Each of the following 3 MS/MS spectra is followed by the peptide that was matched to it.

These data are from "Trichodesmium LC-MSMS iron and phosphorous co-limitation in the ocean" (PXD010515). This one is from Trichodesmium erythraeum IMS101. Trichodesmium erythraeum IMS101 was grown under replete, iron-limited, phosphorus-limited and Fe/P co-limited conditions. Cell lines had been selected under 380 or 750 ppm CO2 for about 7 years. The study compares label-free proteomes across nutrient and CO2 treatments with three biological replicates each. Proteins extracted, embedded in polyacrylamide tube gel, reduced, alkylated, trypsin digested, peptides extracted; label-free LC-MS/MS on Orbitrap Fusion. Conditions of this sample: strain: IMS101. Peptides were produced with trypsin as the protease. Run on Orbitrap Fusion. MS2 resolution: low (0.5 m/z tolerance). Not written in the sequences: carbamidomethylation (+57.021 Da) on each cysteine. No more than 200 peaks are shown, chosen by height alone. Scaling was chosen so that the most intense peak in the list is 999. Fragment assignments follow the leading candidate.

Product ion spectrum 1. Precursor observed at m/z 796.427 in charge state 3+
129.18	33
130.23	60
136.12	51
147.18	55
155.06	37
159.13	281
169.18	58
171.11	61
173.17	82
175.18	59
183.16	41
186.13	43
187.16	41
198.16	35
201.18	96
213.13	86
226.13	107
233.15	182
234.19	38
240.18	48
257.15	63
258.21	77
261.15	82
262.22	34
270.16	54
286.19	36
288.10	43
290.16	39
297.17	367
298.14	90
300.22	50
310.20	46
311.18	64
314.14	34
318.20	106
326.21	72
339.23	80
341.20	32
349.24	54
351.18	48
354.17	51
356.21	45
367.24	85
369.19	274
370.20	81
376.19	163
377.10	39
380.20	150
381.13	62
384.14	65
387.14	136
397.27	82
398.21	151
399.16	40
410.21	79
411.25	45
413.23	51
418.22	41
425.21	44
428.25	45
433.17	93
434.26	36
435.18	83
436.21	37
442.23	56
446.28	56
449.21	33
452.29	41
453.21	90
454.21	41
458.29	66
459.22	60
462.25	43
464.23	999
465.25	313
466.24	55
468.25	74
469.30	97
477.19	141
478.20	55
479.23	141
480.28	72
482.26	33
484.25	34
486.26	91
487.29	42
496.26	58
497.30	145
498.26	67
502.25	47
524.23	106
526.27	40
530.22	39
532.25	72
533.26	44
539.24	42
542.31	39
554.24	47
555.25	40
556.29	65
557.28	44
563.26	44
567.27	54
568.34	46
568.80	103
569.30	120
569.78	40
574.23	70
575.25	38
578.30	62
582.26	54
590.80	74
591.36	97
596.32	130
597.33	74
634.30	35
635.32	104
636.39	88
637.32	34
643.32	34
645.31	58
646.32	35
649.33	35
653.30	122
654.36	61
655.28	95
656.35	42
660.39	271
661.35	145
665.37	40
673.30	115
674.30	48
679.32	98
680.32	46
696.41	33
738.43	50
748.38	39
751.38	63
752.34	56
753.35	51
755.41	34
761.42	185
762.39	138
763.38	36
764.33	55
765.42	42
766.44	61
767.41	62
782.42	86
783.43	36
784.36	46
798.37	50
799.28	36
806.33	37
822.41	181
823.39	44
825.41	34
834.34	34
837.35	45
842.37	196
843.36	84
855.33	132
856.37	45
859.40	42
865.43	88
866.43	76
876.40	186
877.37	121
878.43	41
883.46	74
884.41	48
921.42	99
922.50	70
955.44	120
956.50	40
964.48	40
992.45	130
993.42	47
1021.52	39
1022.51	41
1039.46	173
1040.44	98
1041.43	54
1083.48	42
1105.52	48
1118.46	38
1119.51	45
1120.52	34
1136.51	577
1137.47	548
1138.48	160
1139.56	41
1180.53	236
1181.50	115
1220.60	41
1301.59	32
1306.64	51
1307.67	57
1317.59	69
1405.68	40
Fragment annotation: y2 = 310.20, y3 = 367.24, y4 = 464.23, y5 = 563.26, y6 = 660.39, y7 = 761.42, y8 = 876.40, y9 = 1039.46, y10 = 1136.51, y10 2+ = 568.80, y12 = 1306.64, y13 = 1405.68, b2 = 201.18, b3 = 387.14, b4 = 486.26, b7 = 782.42, b8 = 883.46, b3-H2O = 369.19, b4-H2O = 468.25, b8-H2O = 865.43, b9-H2O = 964.48, a2 = 173.17, Y immonium = 136.12, W immonium = 159.13, b3-H2O isotope = 370.20, y4 isotope = 465.25, y6 isotope = 661.35, b7 isotope = 783.43, y8 isotope = 877.37, b8 isotope = 884.41, y9 isotope = 1040.44
Best candidate: VTWVPAQTVVGIPYDTPVPGYK
Probability: 99%
PTMs: none
Formula: C114H171N25O31
Intensity explained: 30%
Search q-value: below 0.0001

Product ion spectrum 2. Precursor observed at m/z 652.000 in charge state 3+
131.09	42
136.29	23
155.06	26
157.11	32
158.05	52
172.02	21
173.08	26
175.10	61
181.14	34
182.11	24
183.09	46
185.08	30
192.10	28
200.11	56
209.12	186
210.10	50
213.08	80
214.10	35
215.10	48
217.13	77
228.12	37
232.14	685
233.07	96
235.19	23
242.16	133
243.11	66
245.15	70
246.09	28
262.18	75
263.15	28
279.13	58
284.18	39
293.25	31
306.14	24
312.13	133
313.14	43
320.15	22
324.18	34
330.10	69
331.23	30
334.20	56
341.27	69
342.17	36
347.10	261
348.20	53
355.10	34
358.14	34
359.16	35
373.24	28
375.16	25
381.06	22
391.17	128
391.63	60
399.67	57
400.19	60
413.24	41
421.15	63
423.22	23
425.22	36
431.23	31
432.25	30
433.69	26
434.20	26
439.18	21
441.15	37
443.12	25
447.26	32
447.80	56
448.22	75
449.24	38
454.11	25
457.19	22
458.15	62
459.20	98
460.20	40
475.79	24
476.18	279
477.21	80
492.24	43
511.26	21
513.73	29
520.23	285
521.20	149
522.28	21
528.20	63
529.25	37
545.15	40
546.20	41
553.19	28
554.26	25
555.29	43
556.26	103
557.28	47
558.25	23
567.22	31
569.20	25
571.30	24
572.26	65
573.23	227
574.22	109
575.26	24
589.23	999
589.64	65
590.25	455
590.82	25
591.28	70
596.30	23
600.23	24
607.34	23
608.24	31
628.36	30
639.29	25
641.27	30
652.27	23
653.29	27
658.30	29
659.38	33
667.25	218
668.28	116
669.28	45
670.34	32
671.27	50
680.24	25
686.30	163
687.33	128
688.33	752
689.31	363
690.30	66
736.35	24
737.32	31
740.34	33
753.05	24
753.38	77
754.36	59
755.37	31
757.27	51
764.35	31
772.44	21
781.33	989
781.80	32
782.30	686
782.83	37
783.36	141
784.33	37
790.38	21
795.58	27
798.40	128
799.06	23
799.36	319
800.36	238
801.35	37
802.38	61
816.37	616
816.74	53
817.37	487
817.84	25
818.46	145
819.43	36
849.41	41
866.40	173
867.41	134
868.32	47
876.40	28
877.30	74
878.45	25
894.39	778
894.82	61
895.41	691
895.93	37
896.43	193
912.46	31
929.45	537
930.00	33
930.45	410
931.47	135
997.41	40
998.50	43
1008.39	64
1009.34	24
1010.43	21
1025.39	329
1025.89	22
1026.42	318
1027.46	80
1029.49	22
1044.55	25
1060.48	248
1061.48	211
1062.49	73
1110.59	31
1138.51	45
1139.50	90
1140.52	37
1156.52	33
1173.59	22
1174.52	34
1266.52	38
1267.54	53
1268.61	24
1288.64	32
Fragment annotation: y1 = 175.10, y2 = 232.14, y3 = 347.10, y4 = 476.18, y5 = 589.23, y6 = 688.33, y7 = 816.37, y8 = 929.45, y9 = 1060.48, y10 = 1173.59, b2 = 209.12, b3 = 306.14, b4 = 421.15, b5 = 520.23, b6 = 667.25, b7 = 781.33, b7 2+ = 391.17, b8 = 894.39, b9 = 1025.39, b10 = 1138.51, b11 = 1266.52, y4-NH3 = 459.20, y7-H2O = 798.40, y7-NH3 = 799.36, y4-NH3 isotope = 460.20, y4 isotope = 477.21, b6 isotope = 668.28, y6 isotope = 689.31, y9 isotope = 1061.48
Best candidate: AHPDVFNIMLQVLEDGR
Probability: 99%
PTMs: none
Formula: C86H136N24O26S
Intensity explained: 44%
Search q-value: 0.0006

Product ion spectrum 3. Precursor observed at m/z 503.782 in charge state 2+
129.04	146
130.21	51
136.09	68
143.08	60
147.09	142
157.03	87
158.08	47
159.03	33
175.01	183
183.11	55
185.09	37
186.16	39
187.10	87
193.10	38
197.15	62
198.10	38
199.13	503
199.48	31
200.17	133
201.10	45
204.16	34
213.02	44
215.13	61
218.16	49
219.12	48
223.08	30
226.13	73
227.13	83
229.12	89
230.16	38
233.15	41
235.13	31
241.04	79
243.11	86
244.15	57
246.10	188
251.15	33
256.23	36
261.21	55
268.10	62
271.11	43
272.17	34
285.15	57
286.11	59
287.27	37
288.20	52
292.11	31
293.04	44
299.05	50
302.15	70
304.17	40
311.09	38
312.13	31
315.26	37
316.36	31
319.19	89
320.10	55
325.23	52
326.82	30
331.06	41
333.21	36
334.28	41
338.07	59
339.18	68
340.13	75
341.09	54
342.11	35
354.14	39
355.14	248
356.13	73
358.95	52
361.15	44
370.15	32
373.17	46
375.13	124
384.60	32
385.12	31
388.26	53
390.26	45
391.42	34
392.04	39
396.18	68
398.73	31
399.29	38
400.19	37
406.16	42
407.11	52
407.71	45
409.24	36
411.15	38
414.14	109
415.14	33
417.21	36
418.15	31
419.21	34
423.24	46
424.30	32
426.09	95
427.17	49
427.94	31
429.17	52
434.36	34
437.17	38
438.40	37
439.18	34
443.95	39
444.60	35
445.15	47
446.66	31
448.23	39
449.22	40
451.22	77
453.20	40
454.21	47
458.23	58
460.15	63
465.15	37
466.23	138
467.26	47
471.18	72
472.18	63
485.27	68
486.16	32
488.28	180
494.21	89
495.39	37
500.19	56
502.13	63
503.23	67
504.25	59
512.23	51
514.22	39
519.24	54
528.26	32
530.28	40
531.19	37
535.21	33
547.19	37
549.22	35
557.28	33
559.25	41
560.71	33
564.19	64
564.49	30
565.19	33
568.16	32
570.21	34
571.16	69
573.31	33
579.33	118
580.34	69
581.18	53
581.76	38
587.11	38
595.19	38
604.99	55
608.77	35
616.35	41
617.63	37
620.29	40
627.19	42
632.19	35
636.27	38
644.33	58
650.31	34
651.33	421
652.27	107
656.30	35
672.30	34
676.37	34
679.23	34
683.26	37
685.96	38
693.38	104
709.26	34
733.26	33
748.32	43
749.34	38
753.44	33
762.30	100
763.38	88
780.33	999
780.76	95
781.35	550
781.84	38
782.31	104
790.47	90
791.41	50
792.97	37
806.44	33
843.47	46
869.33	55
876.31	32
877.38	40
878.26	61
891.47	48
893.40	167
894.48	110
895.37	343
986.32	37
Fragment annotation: y1 = 175.01, y2 = 246.10, y3 = 375.13, y4 = 488.28, y5 = 651.33, y6 = 780.33, y7 = 893.40, b2 = 227.13, b4 = 519.24, y1-H2O = 157.03, y2-NH3 = 229.12, y6-H2O = 762.30, a2 = 199.13, y5 isotope = 652.27, y7 isotope = 894.48
Best candidate: IIEYLEAR
Probability: 99%
PTMs: none
Formula: C46H75N11O14
Intensity explained: 25%
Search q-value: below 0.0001